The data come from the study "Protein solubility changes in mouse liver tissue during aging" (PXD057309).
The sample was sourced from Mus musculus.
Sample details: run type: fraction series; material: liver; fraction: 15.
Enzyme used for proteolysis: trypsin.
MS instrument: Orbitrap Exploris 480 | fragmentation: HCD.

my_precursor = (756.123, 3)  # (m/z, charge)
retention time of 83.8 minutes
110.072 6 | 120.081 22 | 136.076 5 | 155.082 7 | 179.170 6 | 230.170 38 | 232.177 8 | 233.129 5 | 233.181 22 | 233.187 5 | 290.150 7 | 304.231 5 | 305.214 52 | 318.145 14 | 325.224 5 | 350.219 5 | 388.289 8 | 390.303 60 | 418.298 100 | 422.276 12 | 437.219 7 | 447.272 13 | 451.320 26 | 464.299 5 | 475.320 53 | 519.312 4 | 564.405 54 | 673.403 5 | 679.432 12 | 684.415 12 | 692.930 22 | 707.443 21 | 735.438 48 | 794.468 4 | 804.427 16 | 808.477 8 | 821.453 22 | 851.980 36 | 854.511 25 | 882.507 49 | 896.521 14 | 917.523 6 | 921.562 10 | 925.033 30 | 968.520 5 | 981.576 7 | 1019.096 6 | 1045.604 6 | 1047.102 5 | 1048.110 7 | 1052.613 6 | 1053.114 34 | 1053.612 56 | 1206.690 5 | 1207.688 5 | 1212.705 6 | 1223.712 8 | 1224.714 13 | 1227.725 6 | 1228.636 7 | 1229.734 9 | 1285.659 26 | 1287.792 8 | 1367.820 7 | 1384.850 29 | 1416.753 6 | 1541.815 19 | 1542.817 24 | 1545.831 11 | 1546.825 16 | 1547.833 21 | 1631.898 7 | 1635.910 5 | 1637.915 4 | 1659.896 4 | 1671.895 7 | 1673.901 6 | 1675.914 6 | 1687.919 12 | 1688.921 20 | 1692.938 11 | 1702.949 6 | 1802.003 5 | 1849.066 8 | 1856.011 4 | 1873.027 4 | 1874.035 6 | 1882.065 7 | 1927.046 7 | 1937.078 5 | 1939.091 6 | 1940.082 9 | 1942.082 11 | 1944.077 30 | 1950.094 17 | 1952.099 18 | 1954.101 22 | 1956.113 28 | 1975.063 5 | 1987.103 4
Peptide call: [TMTpro]-IGPYFPPLRLEDLK[TMTpro]
Assignment confidence: very high, 99%
Other possibilities: n/a
PTMs: a TMTpro tag on the N-terminus and a TMTpro tag on K14 | Theoretical neutral mass: 2265.3382 Da | Cleavages seen: 10 of 13 | Species: Mus musculus
Fragment annotation:
120.081: immonium F
136.076: immonium Y
155.082: GP internal
305.214: cleaved tag
318.145: GPY internal
390.303: a1
418.298: b1
451.320: y1
464.299: PPLR internal
475.320: b2
564.405: y2
673.403: b9 2+
679.432: y3
684.415: y9-NH3 2+
692.930: y9 2+
707.443: a4
735.438: b4
794.468: b11 2+
808.477: y4
851.980: b12 2+
854.511: a5
882.507: b5
896.521: y12 2+
921.562: y5
925.033: y13 2+
1287.792: y8
1367.820: y9-NH3
1384.850: y9
1702.949: b12
1849.066: y13